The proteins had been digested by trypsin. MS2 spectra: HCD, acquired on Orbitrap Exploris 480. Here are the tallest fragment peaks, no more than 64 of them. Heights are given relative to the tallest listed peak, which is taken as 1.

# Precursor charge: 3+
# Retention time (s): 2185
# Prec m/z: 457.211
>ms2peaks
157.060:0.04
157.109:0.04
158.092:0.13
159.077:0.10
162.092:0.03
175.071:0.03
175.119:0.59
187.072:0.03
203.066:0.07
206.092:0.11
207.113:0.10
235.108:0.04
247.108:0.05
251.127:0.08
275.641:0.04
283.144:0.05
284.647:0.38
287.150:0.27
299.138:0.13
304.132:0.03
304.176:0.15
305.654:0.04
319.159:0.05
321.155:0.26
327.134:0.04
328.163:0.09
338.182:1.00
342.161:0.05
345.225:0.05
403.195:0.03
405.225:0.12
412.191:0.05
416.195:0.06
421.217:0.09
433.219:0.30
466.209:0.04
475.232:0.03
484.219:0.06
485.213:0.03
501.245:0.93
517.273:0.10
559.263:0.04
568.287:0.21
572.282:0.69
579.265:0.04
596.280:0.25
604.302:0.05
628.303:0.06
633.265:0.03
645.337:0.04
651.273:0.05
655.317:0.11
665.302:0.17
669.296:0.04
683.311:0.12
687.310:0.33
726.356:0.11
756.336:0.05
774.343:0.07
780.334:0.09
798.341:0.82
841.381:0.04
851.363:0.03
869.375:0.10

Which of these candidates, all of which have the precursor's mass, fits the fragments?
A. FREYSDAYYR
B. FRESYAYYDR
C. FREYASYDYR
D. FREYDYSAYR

Answer: A

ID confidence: confident
Fragment assignments: {"338.182": "y2", "501.245": "y3", "798.341": "b6", "572.282": "y4", "175.119": "y1", "687.310": "y5", "433.219": "b3", "287.150": "b2-NH3", "321.155": "y2-NH3", "596.280": "b4", "568.287": "a4", "665.302": "b5-H2O", "304.176": "b2", "299.138": "YY-CO internal", "158.092": "y1-NH3", "405.225": "a3", "683.311": "b5", "655.317": "a5", "207.113": "AY-CO internal", "869.375": "b7", "159.077": "DA-CO internal", "780.334": "b6-H2O", "251.127": "y3 2+", "774.343": "y6", "203.066": "SD internal", "416.195": "b3-NH3", "484.219": "y3-NH3", "342.161": "b5 2+", "756.336": "y6-H2O", "669.296": "y5-H2O", "235.108": "AY internal", "157.109": "y1-H2O", "841.381": "a7", "327.134": "YY internal", "851.363": "b7-H2O", "175.071": "SD-CO internal", "187.072": "DA internal"}